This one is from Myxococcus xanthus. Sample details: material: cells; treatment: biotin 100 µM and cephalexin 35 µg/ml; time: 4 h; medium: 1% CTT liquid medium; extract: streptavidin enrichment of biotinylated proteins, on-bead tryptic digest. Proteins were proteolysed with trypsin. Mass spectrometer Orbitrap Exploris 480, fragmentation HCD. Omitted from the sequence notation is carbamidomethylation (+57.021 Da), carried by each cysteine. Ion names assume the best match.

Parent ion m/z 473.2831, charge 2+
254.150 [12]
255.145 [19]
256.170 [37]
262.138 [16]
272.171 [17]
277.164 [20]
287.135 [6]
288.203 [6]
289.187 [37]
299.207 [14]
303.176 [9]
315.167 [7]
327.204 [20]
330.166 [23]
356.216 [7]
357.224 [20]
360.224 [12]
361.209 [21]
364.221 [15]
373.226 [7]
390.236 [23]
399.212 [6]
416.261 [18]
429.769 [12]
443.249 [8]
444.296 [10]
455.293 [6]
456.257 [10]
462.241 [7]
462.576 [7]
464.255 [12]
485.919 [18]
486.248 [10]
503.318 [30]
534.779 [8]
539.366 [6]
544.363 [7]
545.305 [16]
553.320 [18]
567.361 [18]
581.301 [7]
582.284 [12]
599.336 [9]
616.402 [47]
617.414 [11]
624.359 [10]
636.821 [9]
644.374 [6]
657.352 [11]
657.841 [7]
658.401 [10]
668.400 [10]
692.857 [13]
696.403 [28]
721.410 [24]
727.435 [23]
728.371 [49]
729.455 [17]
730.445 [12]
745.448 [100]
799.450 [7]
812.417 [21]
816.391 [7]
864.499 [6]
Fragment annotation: 262.138: y2, 390.236: y3, 503.318: y4, 616.402: y5, 745.448: y6, 373.226: y6^2, 429.769: y7^2, 330.166: b3, 443.249: b4, 799.450: b7, 727.435: y6-H2O, 364.221: y6-H2O^2, 356.216: internal LEL
Best hit: SLELLKDK 0.99
Elemental formula: C42H76N10O14
Calculated mass: 944.5542 Da
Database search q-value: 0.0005
Source protein: Propionyl-CoA carboxylase beta chain (MxpccB, O24789)
Species: Myxococcus xanthus
Precursor neutral mass: 944.552 Da
Order not fixed by the main ion series: none
Looks chimeric with: SRLPLEPAHIQR (3+), giving 303.176: y2, 357.224: b3, 416.261: y3, 553.320: y4, 567.361: b5, 624.359: y5, 696.403: b6, 721.410: y6